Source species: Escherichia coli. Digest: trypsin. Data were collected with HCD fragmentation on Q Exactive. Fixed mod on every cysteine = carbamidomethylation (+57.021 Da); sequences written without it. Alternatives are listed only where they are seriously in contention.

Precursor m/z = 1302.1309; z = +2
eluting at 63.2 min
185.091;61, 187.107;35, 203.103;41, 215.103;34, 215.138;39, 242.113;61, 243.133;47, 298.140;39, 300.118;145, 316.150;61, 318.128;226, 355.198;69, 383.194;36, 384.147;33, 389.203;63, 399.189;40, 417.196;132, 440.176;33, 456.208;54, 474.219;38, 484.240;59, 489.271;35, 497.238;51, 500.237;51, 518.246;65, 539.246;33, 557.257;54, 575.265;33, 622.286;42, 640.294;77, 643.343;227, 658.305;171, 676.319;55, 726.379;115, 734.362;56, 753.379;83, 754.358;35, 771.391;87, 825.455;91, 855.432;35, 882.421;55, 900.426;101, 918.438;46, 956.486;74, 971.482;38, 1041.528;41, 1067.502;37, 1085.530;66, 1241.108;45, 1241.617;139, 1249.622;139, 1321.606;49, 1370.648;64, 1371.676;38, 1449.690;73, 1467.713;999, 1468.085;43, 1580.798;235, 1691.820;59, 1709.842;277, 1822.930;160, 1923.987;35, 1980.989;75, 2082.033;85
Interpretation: none found
Observed mass: 2602.247 Da